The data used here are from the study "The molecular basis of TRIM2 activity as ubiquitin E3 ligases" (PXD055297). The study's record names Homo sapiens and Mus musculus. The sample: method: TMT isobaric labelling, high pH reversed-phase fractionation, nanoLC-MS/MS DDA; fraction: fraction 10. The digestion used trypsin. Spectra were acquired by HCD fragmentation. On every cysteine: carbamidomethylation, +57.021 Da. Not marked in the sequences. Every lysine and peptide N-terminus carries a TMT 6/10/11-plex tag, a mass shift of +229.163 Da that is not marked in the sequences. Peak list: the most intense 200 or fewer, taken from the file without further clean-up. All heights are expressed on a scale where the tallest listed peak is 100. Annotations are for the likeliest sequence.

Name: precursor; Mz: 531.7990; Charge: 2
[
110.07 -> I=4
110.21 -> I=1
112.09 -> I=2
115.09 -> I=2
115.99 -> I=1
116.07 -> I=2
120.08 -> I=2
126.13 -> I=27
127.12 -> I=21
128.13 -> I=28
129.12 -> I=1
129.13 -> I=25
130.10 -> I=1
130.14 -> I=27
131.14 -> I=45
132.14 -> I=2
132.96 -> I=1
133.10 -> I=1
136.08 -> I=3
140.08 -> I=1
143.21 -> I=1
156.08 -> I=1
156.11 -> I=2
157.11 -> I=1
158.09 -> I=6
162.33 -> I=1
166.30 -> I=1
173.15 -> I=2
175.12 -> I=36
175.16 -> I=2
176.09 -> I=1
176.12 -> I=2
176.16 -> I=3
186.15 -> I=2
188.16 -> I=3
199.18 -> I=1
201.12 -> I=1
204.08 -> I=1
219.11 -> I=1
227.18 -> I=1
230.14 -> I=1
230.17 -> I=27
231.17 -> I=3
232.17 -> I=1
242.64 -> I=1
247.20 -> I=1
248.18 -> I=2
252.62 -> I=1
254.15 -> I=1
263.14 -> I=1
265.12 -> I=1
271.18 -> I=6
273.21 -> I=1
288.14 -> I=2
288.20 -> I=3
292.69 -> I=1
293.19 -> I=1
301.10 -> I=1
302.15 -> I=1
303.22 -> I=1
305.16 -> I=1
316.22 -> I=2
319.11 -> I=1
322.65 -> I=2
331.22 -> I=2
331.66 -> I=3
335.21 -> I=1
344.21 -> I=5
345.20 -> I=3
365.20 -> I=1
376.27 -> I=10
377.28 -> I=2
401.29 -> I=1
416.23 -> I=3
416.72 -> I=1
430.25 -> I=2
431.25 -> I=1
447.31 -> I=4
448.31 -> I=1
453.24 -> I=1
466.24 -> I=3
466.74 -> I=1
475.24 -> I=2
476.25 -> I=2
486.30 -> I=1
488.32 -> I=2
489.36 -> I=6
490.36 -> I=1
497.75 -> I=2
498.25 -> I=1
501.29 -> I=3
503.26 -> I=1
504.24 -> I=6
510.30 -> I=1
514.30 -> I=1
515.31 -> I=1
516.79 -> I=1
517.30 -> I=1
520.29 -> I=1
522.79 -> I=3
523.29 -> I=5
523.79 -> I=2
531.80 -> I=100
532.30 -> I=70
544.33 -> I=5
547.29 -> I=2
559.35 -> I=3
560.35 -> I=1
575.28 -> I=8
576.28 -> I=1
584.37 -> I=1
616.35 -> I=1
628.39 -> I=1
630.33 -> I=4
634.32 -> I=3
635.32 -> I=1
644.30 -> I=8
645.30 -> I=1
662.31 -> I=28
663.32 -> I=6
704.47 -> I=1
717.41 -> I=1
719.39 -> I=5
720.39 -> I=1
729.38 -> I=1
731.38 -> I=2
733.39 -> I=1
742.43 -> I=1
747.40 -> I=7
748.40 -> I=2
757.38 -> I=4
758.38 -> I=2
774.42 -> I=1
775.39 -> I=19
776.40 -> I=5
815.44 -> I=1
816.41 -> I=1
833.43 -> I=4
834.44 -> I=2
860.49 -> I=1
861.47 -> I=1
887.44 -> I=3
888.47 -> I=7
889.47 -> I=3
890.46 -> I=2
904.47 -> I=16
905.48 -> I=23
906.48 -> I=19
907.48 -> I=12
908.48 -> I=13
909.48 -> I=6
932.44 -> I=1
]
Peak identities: 175.12 (y_1) | 288.20 (y_2) | 401.29 (y_3) | 488.32 (y_4) | 559.35 (y_5) | 719.39 (y_6) | 344.21 (b_1) | 504.24 (b_2) | 575.28 (b_3) | 662.31 (b_4) | 775.39 (b_5) | 888.47 (b_6) | 157.11 (y_1-H2O) | 158.09 (y_1-NH3) | 271.18 (y_2-NH3) | 644.30 (b_4-H2O) | 757.38 (b_5-H2O) | 316.22 (a_1) | 476.25 (a_2) | 547.29 (a_3) | 634.32 (a_4) | 747.40 (a_5) | 860.49 (a_6) | 522.79 (p-H2O++) | 531.80 (p++) | 199.18 (LL-CO internal) | 201.12 (SL internal) | 227.18 (LL internal) | 301.10 (CAS-H2O internal) | 319.11 (CAS internal) | 112.09 (imm(R-NH3)) | 230.17 (intact tag) | 126.13 (tag reporter) | 127.12 (tag reporter) | 128.13 (tag reporter) | 129.13 (tag reporter) | 130.14 (tag reporter) | 131.14 (tag reporter) | 132.14 (tag reporter isotope) | 176.12 (y_1 isotope) | 231.17 (intact tag isotope) | 532.30 (p++ isotope) | 560.35 (y_5 isotope) | 576.28 (b_3 isotope) | 635.32 (a_4 isotope) | 663.32 (b_4 isotope) | 720.39 (y_6 isotope) | 748.40 (a_5 isotope) | 758.38 (b_5-H2O isotope) | 776.40 (b_5 isotope) | 889.47 (b_6 isotope)
Leading candidate: NCASLLR [0.99]
Monoisotopic mass: 1061.5855 Da
Precursor mass error: -1.9 ppm
Share of listed intensity explained: 69%
Bond coverage: 6 of 6
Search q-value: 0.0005
From protein: Transcriptional repressor p66-beta (Gatad2b, Q8VHR5)
Position in protein: 409-415
Species: Mus musculus
Precursor neutral mass: 1061.583 Da
Order not fixed by the main ion series: none